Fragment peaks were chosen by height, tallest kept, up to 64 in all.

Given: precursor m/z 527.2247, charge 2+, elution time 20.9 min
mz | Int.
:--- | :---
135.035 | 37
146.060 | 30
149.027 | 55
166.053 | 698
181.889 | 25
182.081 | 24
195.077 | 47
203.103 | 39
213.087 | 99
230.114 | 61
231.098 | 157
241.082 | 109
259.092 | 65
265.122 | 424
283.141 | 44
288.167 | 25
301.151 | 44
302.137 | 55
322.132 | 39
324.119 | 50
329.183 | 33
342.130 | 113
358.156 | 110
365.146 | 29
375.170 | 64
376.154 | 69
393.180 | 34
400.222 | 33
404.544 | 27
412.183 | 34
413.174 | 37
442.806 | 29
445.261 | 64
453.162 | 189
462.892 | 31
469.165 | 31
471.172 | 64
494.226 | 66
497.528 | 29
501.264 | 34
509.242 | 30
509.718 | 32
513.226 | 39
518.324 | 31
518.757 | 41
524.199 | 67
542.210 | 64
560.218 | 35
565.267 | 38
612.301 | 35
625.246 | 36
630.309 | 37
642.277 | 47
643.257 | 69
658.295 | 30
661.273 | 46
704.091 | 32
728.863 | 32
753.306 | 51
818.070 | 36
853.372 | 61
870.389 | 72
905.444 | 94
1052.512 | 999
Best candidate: EETEATQVM[+15.9949] [99%]
Modifications: oxidation on M9 | Explained intensity: 48% | Cleavages seen: 6 of 8 | Source protein: Testis-specific Y-encoded-like protein 4 (TSPYL4, Q9UJ04)
Matched peaks: y1 = 166.05, y2 = 265.12, y3 = 393.18, y4 = 494.23, y5 = 565.27, b2 = 259.09, b5 = 560.22, b6 = 661.27, y3-CH4SO = 329.18, y3-H2O = 375.17, y3-NH3 = 376.15, y5-CH4SO = 501.26, y6-CH4SO = 630.31, b2-H2O = 241.08, b3-H2O = 342.13, b4-H2O = 471.17, b5-H2O = 542.21, b6-H2O = 643.26, b8-H2O = 870.39, a2 = 231.10, int. TQ = 230.11, int. ATQ-H2O = 283.14, int. ATQ = 301.15, int. TEA = 302.14, int. ATQV = 400.22

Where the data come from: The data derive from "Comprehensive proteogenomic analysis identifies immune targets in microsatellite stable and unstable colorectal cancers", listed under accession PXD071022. Biological source: Homo sapiens. Experimental condition: material: primary tumor tissue (large intestine); clinical group: colorectal adenocarcinoma; extract: HLA class I peptides (W6/32 immunoprecipitation). The samples were not digested with a protease. These spectra were measured on Orbitrap Ascend.